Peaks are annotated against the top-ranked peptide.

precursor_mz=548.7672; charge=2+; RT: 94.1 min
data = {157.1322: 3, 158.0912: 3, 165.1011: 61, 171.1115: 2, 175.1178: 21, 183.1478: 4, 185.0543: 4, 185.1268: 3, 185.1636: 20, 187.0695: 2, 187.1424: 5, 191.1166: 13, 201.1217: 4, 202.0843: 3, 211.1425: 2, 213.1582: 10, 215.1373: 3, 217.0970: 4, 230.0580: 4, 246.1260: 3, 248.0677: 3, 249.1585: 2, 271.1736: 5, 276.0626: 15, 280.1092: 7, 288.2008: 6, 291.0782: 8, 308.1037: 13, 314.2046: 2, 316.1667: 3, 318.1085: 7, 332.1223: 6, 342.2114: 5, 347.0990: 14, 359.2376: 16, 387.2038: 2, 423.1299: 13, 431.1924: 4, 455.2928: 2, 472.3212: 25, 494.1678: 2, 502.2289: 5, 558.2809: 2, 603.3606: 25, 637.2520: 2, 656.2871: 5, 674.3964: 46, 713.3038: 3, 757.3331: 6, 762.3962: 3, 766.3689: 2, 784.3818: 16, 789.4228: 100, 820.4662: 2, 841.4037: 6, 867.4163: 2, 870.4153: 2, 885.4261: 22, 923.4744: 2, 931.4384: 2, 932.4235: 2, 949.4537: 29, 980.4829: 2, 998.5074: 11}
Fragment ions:
175.1178  y1 +R
288.2008  y2 +I
359.2376  y3 +A
472.3212  y4 +L
603.3606  y5 +M
674.3964  y6 +A
789.4228  y7 +D
949.4537  y8 +C[+57.0215]
308.1037  b2 +FC[+57.0215]
423.1299  b3 +D
494.1678  b4 +A
158.0912  y1-NH3
271.1736  y2-NH3
342.2114  y3-NH3
455.2928  y4-NH3
931.4384  y8-H2O
932.4235  y8-NH3
280.1092  a2
157.1322  int. LA-CO
185.1268  int. LA
187.0695  int. DA
248.0677  int. C[+57.0215]D-CO
276.0626  int. C[+57.0215]D
316.1667  int. AML
318.1085  int. DAM
347.0990  int. C[+57.0215]DA
387.2038  int. AMLA
431.1924  int. DAML
Match: FC[+57.0215]DAMLAIR, firm
Modified residues: carbamidomethylation on C2
Chemical formula: C47H77N13O13S2
Monoisotopic mass: 1095.5205 Da
Precursor error: -0.6 ppm
Explained intensity: 60%
Bond coverage: 8 of 8

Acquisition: Protein digestion was performed with trypsin. Acquisition instrument: Q Exactive.